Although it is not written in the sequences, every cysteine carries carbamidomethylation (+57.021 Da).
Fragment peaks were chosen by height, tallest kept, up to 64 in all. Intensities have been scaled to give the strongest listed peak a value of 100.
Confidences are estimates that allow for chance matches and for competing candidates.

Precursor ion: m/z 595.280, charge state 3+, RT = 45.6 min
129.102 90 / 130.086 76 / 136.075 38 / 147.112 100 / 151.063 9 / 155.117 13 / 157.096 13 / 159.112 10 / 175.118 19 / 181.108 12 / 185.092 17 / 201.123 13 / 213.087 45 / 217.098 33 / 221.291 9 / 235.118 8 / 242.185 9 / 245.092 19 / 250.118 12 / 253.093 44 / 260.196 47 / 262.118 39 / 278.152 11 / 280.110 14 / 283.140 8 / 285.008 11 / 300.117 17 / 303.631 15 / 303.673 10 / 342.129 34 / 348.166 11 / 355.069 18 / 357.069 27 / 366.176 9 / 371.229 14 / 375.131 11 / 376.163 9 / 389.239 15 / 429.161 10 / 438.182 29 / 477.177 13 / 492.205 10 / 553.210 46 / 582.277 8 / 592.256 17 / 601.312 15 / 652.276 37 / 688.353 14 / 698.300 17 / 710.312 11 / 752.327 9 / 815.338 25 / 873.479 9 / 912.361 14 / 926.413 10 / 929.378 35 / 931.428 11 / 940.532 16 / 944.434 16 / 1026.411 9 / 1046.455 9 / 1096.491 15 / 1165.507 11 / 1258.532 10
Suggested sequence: HDLDRDCALSPDELK
How sure: high
Share of listed intensity explained: 45%; Backbone bonds with an ion: 10 of 14; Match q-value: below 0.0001; Taxon: Homo sapiens
Fragment annotation: y1 at 147.112, y1-H2O at 129.102, y1-NH3 at 130.086, y2 at 260.196, b2 at 253.093, int PDE at 342.129, int SPD at 300.117, b12++ at 698.300, b10++ at 592.256, y5 at 601.312, b9 at 1096.491, y3 at 389.239, y3-H2O at 371.229, b7 at 912.361, y6 at 688.353, b3-H2O at 348.166, b10-H2O at 1165.507, int SPDE at 429.161, b8++ at 492.205, y2-H2O at 242.185, b3 at 366.176, b6 at 752.327

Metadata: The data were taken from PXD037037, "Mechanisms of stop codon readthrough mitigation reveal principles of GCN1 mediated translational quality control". The study's record names Caenorhabditis elegans and Homo sapiens. Proteins were proteolysed with trypsin. Precursors were fragmented using HCD; instrument: Q Exactive HF.